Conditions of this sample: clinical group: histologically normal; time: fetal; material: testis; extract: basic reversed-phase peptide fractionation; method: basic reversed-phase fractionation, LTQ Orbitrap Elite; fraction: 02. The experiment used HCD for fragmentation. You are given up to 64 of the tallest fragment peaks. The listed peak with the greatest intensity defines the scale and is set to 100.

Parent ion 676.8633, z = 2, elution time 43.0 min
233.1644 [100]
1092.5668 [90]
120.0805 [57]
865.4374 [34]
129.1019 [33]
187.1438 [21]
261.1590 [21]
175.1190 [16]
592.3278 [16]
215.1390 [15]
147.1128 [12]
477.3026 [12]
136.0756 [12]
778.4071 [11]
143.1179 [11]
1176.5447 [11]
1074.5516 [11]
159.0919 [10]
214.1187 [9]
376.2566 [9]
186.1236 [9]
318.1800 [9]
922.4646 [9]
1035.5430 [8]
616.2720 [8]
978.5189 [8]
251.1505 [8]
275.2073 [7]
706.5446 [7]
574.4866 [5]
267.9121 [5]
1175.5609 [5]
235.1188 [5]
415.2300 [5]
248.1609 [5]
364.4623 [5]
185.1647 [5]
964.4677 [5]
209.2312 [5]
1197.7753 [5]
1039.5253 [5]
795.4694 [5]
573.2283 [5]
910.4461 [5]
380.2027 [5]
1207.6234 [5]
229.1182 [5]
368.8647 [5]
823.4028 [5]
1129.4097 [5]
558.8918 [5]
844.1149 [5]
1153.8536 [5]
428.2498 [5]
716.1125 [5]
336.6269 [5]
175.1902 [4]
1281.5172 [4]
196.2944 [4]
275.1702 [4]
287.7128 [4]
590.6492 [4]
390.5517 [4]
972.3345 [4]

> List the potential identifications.
1) FIGGLSWDTTKK | 99%

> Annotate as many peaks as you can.
F immonium = 120.0805; y1-H2O = 129.1019; y1 = 147.1128; W immonium = 159.0919; a2 = 233.1644; b2 = 261.1590; y2 = 275.2073; b3 = 318.1800; y3 = 376.2566; y4 = 477.3026; y5 = 592.3278; y6 = 778.4071; y7 = 865.4374; y8 = 978.5189; y9 = 1035.5430; y10-H2O = 1074.5516; y10 = 1092.5668

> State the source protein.
Heterogeneous nuclear ribonucleoprotein D0 (HNRNPD, Q14103), residues 100 to 111.

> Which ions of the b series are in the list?
b2 and b3.